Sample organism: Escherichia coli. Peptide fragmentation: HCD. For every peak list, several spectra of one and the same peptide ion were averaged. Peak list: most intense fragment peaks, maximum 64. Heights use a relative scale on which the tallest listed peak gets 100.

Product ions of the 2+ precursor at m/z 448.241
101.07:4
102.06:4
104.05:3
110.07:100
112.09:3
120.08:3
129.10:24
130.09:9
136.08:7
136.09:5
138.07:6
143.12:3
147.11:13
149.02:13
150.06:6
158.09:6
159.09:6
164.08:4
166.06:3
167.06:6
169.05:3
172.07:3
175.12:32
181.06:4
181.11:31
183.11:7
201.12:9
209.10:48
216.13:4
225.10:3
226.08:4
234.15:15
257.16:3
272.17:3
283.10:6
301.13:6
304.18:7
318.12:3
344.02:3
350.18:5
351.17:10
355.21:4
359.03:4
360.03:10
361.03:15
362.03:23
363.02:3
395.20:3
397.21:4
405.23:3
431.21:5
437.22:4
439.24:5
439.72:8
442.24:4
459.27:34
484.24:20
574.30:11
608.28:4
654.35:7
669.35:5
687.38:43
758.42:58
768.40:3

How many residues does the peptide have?
Number of residues: 8.

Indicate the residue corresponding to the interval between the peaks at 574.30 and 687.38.
Between the peaks lies a gap of 113.08, matching leucine or isoleucine (L/I), for which the residue mass is 113.08.

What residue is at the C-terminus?
Residue: arginine (R).

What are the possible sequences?
HALDNGIR (0.99)

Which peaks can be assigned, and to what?
- imm(H), 110.07
- y7, 758.42
- b2, 209.10
- y6, 687.38
- y4, 459.27
- y1, 175.12
- a2, 181.11
- y5, 574.30
- b3-H2O, 304.18
- y1-NH3, 158.09
- parent-H2O++, 439.24
- b4, 437.22
- y4-NH3, 442.24
- b6, 608.28
- imm(R-NH3), 112.09
- internal NG, 172.07

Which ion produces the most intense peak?
That's imm(H) at m/z 110.07, in other words the immonium ion of histidine.

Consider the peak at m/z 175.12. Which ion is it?
m/z 175.12, ion y1, the last residue (R), charge 1+.